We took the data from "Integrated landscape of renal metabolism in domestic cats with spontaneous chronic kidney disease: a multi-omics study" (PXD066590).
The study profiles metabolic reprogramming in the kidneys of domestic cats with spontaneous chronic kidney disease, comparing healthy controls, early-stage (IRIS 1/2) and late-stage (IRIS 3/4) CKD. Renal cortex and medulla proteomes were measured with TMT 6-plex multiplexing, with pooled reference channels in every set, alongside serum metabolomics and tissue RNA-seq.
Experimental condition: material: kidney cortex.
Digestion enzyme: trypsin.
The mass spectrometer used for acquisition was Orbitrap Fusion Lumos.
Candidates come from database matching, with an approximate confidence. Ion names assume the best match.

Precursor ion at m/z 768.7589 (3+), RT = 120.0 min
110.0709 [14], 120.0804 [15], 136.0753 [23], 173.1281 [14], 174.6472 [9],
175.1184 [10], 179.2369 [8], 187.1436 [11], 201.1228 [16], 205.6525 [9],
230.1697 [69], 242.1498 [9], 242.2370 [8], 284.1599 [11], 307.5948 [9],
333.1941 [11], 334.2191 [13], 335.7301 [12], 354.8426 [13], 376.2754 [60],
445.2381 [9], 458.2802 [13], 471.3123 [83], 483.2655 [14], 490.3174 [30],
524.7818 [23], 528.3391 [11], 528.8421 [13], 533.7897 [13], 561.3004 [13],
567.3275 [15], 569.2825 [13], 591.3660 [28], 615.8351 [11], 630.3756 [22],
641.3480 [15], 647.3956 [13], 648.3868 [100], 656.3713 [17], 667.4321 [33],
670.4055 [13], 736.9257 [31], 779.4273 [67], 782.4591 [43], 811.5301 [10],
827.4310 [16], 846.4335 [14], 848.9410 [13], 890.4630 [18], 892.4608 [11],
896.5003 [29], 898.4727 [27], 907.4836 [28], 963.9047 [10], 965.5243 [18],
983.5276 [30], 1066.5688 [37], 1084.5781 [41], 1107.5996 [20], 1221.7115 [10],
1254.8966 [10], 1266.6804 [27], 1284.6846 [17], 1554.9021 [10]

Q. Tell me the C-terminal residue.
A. Lysine, i.e. K.

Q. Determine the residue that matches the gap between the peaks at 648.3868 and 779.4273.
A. gap=131.0405; residue=methionine (M); residue mass=131.0405

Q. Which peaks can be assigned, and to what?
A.
376.2754 y1
490.3174 y2
591.3660 y3
648.3868 y4
779.4273 y5
907.4836 y6
1107.5996 y8
471.3123 b2
667.4321 b4
782.4591 b5
896.5003 b6
983.5276 b7
1084.5781 b8
1284.6846 b10
630.3756 y4-H2O
890.4630 y6-NH3
445.2381 y6-H2O 2+
965.5243 b7-H2O
1066.5688 b8-H2O
1266.6804 b10-H2O
173.1281 int IS-CO
201.1228 int IS
242.1498 int LQ
230.1697 intact tag

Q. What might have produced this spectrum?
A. [TMT6plex]-LQPVDNSTISLQMGTNK[TMT6plex]
Conf.: almost certain, 99%
Alternative assignments: none

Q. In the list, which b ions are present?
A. b2, b4, b5, b6, b7, b8 and b10.

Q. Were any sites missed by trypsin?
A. Missed cleavages: none.